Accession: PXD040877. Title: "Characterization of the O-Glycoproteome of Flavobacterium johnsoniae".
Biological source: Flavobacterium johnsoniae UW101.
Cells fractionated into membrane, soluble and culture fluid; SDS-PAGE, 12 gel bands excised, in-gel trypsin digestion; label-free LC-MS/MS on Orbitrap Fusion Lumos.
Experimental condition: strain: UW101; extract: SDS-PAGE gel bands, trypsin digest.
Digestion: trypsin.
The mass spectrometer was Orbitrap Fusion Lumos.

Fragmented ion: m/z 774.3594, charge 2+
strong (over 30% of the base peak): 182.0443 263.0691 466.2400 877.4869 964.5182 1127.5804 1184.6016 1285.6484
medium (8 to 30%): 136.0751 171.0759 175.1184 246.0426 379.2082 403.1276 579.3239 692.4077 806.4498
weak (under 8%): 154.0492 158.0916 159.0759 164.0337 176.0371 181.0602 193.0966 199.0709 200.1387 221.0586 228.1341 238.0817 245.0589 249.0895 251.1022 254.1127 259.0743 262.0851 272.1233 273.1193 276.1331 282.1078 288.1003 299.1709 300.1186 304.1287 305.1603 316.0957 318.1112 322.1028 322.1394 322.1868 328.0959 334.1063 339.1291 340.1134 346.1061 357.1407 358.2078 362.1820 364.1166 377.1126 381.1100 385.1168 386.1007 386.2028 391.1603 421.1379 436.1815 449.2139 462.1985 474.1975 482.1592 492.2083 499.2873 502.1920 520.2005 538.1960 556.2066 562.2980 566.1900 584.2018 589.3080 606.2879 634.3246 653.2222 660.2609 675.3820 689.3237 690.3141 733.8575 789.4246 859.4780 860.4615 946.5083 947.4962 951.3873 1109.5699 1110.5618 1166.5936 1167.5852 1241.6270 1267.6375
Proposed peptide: N[+0.9840]M[+15.9949]TGYSANLISGFR
Match probability: 0.99
PTMs: deamidation on N1 and oxidation on M2; Monoisotopic mass: 1546.7086 Da; Intensity explained: 82%; Bonds covered: 12 of 13; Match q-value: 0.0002; From protein: SusC-like TonB-dependent receptor (Fjoh_0403, A5FMY7); Position in protein: 430-443
Fragment annotation: imm. Y 136.08, y1-NH3 158.09, int. TG 159.08, y1 175.12, b2-CH4SO 199.07, int. NL-CO 200.14, int. NL 228.13, b2-H2O 245.06, b2-NH3 246.04, int. M[+15.9949]T 249.09, int. YS 251.10, b2 263.07, int. SAN 273.12, int. ANL 299.17, b3-CH4SO 300.12, int. TGY-H2O 304.13, y2-NH3 305.16, int. TGY 322.14, y2 322.19, b3-H2O 346.11, b4-CH4SO 357.14, y3-NH3 362.18, b3 364.12, y3 379.21, int. SANL 386.20, b4-H2O 403.13, b4 421.14, int. YSAN 436.18, y4-NH3 449.21, y4 466.24, b5-CH4SO 520.20, a5 556.21, y5-NH3 562.30, b5-H2O 566.19, y5 579.32, b5 584.20, y12-H2O 2+ 634.32, b6-H2O 653.22, y6-NH3 675.38, y6 692.41, y7-NH3 789.42, y7 806.45, y8-H2O 859.48, y8-NH3 860.46, y8 877.49, y9-H2O 946.51, y9-NH3 947.50, b9-H2O 951.39, y9 964.52, y10-H2O 1109.57, y10-NH3 1110.56, y10 1127.58, y11-H2O 1166.59, y11-NH3 1167.59, y11 1184.60, y12-H2O 1267.64, y12 1285.65